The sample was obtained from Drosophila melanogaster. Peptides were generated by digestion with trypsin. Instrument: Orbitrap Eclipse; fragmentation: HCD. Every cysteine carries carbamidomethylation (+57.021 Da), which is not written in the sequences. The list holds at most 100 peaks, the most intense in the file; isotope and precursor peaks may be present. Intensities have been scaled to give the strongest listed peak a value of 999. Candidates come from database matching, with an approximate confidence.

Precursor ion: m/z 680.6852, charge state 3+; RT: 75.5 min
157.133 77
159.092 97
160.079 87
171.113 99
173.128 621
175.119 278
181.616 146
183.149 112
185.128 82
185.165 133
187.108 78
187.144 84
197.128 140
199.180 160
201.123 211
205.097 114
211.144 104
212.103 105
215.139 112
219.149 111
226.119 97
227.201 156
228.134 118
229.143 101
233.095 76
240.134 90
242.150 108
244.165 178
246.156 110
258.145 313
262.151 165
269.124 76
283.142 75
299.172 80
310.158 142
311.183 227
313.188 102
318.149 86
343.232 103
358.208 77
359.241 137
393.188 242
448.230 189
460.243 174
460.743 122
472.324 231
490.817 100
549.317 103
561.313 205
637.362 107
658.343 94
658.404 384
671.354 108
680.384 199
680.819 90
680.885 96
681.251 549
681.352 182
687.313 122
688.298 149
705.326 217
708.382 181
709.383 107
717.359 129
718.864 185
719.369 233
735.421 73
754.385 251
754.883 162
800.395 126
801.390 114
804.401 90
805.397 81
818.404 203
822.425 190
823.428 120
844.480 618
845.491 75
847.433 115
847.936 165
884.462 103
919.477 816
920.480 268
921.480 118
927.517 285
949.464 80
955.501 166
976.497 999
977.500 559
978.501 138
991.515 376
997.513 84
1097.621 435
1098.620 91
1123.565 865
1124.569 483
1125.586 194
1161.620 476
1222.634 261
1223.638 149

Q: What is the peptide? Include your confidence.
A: MTSSNLAIVFGPNFLWSR, confident, 99%

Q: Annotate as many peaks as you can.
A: 976.497 -> y8, 1123.565 -> y9, 919.477 -> y7, 977.500 -> y8 M+1, 1124.569 -> y9 M+1, 175.119 -> y1, 920.480 -> y7 M+1, 1222.634 -> y10, 705.326 -> b7, 561.313 -> y4, 818.404 -> b8, 822.425 -> y6, 448.230 -> y3, 708.382 -> y5, 460.243 -> y7^2+, 262.151 -> y2, 688.298 -> b7-17, 1223.638 -> y10 M+1, 978.501 -> y8 M+2, 800.395 -> b8-18, 687.313 -> b7-18, 460.743 -> y7^2+ M+1, 823.428 -> y6 M+1, 921.480 -> y7 M+2, 205.097 -> a2, 709.383 -> y5 M+1, 159.092 -> immonium W, 299.172 -> internal NLA, 269.124 -> internal GPN, 233.095 -> b2